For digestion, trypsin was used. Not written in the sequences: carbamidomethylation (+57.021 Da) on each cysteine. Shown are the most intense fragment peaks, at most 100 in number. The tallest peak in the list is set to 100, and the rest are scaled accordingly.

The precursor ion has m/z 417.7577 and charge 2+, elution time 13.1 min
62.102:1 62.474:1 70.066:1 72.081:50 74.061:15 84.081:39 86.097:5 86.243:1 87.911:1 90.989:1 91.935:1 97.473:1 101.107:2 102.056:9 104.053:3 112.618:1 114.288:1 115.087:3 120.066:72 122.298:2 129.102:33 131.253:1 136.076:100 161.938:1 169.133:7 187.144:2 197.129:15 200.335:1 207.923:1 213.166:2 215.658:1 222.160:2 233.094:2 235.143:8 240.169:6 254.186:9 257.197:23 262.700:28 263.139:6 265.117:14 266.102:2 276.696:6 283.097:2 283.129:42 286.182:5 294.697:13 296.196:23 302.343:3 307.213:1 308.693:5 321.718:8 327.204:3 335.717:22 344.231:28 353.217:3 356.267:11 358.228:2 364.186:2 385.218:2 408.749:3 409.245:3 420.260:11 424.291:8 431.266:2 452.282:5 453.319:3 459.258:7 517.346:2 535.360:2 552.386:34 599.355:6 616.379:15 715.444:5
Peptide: KKPVVYT [0.80]; else anything else [0.20]
Identified fragments:
y1 +T	120.066
y2 +Y	283.129
b2 +KK	257.197
b4 +PV	453.319
b5 +V	552.386
b5++	276.696
b6 +Y	715.444
b6++	358.228
y1-H2O	102.056
y2-H2O	265.117
y3-H2O	364.186
b2-NH3	240.169
b5-NH3	535.360
a1	101.107
precursor-H2O++	408.749
precursor-NH3++	409.245
int PV-CO	169.133
int PV	197.129
int VY-CO	235.143
int VY	263.139
int PVV	296.196
int KPVV	424.291
int PVVY	459.258
immonium P	70.066
immonium V	72.081
immonium T	74.061
immonium K-NH3	84.081
immonium Y	136.076